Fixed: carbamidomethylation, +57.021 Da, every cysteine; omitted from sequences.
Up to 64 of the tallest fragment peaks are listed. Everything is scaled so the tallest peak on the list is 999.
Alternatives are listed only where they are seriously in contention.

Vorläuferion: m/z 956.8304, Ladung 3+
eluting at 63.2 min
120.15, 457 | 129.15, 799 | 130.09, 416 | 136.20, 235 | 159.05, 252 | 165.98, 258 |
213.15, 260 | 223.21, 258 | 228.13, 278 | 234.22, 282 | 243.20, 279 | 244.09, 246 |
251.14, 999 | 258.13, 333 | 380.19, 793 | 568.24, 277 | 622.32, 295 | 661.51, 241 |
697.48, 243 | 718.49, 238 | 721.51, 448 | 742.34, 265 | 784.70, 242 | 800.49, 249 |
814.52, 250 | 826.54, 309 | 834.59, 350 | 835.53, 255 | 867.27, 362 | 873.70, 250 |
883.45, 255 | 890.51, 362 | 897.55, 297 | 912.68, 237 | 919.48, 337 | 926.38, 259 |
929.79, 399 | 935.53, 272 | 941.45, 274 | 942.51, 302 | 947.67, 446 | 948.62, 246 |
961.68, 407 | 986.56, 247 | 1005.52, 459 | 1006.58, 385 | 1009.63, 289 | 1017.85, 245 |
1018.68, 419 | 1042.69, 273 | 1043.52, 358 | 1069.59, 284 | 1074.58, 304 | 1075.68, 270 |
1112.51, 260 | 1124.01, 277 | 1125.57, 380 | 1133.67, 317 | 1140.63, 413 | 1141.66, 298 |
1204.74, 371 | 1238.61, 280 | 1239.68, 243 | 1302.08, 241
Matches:
#1 LHELEVLLNSSNDSIAKDNLVEM[+15.9949]LR (confidence 0.90)
Modified residues: oxidation on M23; Calculated mass: 2867.4699 Da; Precursor mass error: -0.2 ppm; Cleavages seen: 11 of 24; Protein match: Uncharacterized protein (A0A913XQA7); Residues: 1518-1542; Precursor neutral mass: 2867.469 Da; Order taken from the database: L4-E5, N9-I15, N19-R25
What each peak is: 890.51 (y7) | 1005.52 (y8 +D) | 1133.67 (y9 +K) | 1204.74 (y10 +A) | 961.68 (y17 2+) | 1074.58 (y19 2+ +LL) | 1124.01 (y20 2+ +V) | 919.48 (y24 3+) | 251.14 (b2 +LH) | 380.19 (b3 +E) | 622.32 (b5 +LE) | 721.51 (b6 +V) | 834.59 (b7 +L) | 947.67 (b8 +L) | 223.21 (a2) | 873.70 (y23 3+ or y7-NH3) | 948.62 (b8 M+1)

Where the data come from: In terms of species, the sample is from Exaiptasia diaphana. Experimental condition: material: host tissue fraction (symbionts removed). The protein sample was treated with trypsin for digestion. Instrument: Orbitrap Fusion Lumos (fragmentation by HCD). Fragment m/z values are accurate only to about 0.5.